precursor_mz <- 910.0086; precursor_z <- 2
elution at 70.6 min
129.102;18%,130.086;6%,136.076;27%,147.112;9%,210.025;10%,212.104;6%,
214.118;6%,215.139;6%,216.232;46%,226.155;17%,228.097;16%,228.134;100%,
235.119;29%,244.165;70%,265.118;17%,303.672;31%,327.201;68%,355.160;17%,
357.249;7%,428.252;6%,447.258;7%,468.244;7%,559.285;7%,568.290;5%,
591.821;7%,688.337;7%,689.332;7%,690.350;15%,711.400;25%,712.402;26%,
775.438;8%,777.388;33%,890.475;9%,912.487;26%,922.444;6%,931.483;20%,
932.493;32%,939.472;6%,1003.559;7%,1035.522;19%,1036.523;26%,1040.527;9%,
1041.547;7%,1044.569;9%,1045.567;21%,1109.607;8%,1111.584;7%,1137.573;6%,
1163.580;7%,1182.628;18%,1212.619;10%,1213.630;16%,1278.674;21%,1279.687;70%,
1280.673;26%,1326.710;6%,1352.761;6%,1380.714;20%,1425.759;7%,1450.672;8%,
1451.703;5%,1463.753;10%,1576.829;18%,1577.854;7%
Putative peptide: LNVITPHIGYPEQLPK
Certainty: very strong, 99%
Modifications: none; Formula: C85H135N21O23; Theoretical neutral mass: 1818.0040 Da; Precursor mass error: -0.7 ppm; Share of listed intensity explained: 38%; Cleavages seen: 9 of 15; Neutral mass: 1818.003 Da; Residues whose order the peaks leave open: L1-N2, I4-T5, P6-H7, G9-Y10, P11-Q13
Interpreted peaks:
- y1-H2O, 129.102
- y1-NH3, 130.086
- immonium Y, 136.076
- y1, 147.112
- y2-H2O, 226.155
- b2, 228.134
- y2, 244.165
- b3, 327.201
- internal PEQ, 355.160
- y3, 357.249
- internal NVIT, 428.252
- internal PEQL, 468.244
- y6, 711.400
- b7, 775.438
- y8, 931.483
- y9, 1044.569
- y11, 1278.674

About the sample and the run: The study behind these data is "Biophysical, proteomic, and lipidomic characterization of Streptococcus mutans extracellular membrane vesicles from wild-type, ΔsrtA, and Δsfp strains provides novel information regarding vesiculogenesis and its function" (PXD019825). The sample was sourced from Streptococcus mutans serotype C. Enzyme: trypsin. Which instrument? Q Exactive HF.